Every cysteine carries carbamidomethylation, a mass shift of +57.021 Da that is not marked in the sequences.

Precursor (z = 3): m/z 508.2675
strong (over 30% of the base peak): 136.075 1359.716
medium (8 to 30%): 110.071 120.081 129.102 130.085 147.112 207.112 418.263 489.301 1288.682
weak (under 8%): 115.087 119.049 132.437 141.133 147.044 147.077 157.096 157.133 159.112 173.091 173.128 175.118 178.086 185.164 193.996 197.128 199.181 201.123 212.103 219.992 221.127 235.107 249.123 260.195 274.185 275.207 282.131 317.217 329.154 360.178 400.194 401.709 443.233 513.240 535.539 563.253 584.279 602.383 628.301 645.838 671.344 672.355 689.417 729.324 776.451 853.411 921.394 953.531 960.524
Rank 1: YAGRDP(ox)SASIATGIK, probability 0.35 or something unlisted, probability 0.65
Measured neutral mass: 1521.781 Da
Ion assignments: 147.112 (y1); 260.195 (y2); 317.217 (y3); 159.112 (y3²⁺); 418.263 (y4); 489.301 (y5); 602.383 (y6); 689.417 (y7); 960.524 (y10); 1288.682 (y13); 1359.716 (y14); 235.107 (b2); 563.253 (b5); 282.131 (b5²⁺); 921.394 (b9); 129.102 (y1-H2O); 130.085 (y1-NH3); 201.123 (y4-NH3²⁺); 207.112 (a2); 173.091 (int(AT)); 329.154 (int(GRD)); 400.194 (int(AGRD)); 136.075 (imm. Y)

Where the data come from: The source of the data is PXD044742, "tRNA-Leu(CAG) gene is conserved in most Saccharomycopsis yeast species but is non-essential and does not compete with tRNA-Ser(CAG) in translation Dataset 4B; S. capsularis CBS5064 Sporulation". The sample material stems from Saccharomycopsis capsularis. The study asks whether the conserved tRNA-Leu(CAG) gene of Saccharomycopsis yeasts causes CUG codons to be read as leucine as well as serine, particularly in meiosis and sporulation genes. This dataset holds shotgun proteomics of sporulating Saccharomycopsis capsularis strain CBS 5064 cultures, searched for CUG-site amino acid identity. Conditions of this sample: strain: CBS 5064; material: cells; treatment: sporulation conditions; medium: YM agar; time: 24 days at 25 °C. The proteins underwent trypsin digestion. The spectra were recorded on Q Exactive. Where isotope peaks gave a fragment's charge, it was converted to its singly charged m/z.